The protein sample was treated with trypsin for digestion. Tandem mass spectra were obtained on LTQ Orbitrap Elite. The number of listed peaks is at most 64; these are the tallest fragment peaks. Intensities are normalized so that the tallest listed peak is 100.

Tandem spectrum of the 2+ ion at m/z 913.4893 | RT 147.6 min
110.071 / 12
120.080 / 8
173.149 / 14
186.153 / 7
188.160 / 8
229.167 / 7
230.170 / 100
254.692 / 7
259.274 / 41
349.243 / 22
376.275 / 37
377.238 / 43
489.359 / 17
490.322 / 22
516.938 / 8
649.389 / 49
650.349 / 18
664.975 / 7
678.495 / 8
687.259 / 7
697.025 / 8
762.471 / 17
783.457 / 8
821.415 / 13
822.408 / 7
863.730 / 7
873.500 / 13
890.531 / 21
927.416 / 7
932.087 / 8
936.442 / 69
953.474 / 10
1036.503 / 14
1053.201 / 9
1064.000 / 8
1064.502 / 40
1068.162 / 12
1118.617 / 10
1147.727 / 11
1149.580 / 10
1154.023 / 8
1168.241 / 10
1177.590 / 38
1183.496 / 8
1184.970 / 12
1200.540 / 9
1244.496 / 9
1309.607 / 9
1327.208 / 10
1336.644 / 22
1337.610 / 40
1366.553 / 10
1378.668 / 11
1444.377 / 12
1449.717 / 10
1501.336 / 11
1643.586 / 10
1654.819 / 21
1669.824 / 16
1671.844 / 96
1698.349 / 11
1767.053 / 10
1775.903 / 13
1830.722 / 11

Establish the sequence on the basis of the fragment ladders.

In neutral form, the 2+ precursor at m/z 913.4893 has a mass of 1824.964 Da.

y series, C-terminal residue first, counted from water plus a proton (19.018):
y1 376.275: +357.257 = K(+229.16)
y2 489.359: +113.084 = L/I
y3 649.389: +160.030 = C(+57.02)
y4 762.471: +113.082 = L/I
y5 890.531: +128.060 = Q
y(n) 1336.644: +446.113 = a gap of unknown composition
Difference between MH+ and the last y ion: 489.33 = a mass that would fit F + L/I, after taking off the terminal +229.16

b series, N-terminal end first, starting from the mass of a proton (1.007):
b1 377.238: +376.231 = F with the terminal +229.16
b2 490.322: +113.084 = L/I
b3 650.349: +160.027 = C(+57.02)
b5 821.415: +171.066 = a mass that would fit G + N
b6 936.442: +115.027 = D
b7 1064.502: +128.060 = Q
b8 1177.590: +113.088 = L/I
b9 1337.610: +160.020 = C(+57.02)
Remainder from the last b ion to MH+ minus water: 470.35 = a mass that would fit K(+229.16) + L/I

Result: [+229.1629]-FLC[+57.0215]<gap 171.066>DQLC[+57.0215]LK[+229.1629], incomplete where a mass is shown. Leu and Ile weigh the same, so both are written L.

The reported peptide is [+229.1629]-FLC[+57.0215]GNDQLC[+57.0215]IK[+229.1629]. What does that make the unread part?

GN accounts for the 171.066 gap (calc. 171.064).
Whole peptide: calculated 1824.963 Da, measured 1824.964.

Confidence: firm, 99%
Fragment annotation:
ion	m/z
y1	376.275
y2	489.359
y3	649.389
y4	762.471
y5	890.531
y9	1336.644
b1	377.238
b2	490.322
b3	650.349
b5	821.415
b6	936.442
b7	1064.502
b8	1177.590
b9	1337.610
y5-NH3	873.500
a1	349.243
a7	1036.503
Imm-F	120.080
cleaved tag	230.170